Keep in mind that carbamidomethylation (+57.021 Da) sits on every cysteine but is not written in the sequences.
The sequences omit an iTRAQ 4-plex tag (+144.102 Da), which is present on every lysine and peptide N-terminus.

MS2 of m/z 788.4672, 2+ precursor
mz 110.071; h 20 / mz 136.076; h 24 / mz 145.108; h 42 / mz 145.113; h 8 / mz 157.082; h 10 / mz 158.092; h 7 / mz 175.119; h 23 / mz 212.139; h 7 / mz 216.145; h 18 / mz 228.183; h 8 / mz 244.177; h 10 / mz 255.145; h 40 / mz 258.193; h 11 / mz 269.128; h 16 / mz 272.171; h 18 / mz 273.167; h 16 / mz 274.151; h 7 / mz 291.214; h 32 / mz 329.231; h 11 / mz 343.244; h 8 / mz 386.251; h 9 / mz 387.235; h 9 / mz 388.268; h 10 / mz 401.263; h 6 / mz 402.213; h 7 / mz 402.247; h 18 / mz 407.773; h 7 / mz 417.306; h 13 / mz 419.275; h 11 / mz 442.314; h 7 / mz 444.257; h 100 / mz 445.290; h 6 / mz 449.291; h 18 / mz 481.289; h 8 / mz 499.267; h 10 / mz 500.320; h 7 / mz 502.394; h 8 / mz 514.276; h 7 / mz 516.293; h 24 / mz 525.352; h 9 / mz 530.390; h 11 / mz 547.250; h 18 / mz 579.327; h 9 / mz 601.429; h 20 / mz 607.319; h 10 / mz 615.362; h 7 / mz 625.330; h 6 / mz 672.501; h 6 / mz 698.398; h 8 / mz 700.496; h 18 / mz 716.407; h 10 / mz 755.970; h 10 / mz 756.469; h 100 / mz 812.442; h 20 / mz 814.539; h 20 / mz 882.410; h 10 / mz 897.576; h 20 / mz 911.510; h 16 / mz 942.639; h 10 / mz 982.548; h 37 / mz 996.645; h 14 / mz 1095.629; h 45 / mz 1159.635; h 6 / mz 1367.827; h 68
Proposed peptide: KLAVNM[Oxidation]VPFPR
Certainty: 0.99
Mass error: -0.8 ppm
Share of listed intensity explained: 49%
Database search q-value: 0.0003
Neutral mass: 1574.920 Da
Peak annotations: 145.108 whole tag, 158.092 y1-NH3, 175.119 y1, 255.145 y2-NH3, 272.171 y2, 402.213 y3-NH3, 407.773 b5 2+, 417.306 b1, 481.289 b6 2+, 499.267 y4-NH3, 502.394 a2, 516.293 y4, 530.390 b2, 601.429 b3, 615.362 y5, 672.501 a4, 698.398 y6-CH4SO, 700.496 b4, 756.469 precursor-CH4SO 2+, 812.442 y7-CH4SO, 814.539 b5, 897.576 b6-CH4SO, 911.510 y8-CH4SO, 982.548 y9-CH4SO, 996.645 b7-CH4SO, 1095.629 y10-CH4SO, 1159.635 y10

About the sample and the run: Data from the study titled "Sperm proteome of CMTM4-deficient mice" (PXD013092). The sample analysed here came from Mus musculus. Sample conditions: material: sperm; itraq mix: Cmtm4 knockout and wild type. Digestion protease: trypsin. Instrument: Q Exactive.